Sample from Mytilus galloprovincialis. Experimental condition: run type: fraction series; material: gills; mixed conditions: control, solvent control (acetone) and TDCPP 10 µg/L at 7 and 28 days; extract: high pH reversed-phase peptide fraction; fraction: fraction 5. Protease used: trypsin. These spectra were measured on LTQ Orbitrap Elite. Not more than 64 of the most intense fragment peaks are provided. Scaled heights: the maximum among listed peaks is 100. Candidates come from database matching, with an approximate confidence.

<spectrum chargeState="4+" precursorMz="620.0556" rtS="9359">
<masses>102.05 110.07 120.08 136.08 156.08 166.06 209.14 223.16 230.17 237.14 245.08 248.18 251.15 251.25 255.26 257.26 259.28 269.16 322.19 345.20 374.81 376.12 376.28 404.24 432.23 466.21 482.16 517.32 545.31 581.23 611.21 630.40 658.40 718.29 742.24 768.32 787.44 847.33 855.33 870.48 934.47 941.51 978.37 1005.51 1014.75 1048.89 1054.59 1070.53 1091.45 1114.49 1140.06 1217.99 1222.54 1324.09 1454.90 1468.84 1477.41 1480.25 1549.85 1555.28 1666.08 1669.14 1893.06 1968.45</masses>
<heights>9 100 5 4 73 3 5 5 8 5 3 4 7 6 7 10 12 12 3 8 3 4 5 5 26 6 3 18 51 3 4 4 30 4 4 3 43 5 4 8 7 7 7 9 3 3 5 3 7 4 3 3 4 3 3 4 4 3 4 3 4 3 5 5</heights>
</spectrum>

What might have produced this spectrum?
  [TMT6plex]-DSILEM[Oxidation]ALHVNDHDEMIIH | very strong

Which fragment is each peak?
110.07,Imm-H
156.08,y1
545.31,b3
787.44,b5
658.40,b4
432.23,b2
517.32,a3
269.16,y2
102.05,Imm-E
1005.51,b7
230.17,intact tag
870.48,b6-CH4SO
345.20,b1
941.51,b7-CH4SO
251.15,y2-H2O
934.47,b6
466.21,int HVND
237.14,int HV
404.24,a2
209.14,int HV-CO
1054.59,b8-CH4SO
630.40,a4
376.12,int DEM
1222.54,y10
245.08,int DE
482.16,int NDHD
322.19,int ALH

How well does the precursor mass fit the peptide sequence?
The deviation from the calculated m/z of 620.0555 is +0.1 ppm.

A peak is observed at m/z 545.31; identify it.
What appears at m/z 545.31 is b3, namely the first 3 residues (DSI), charge 1+.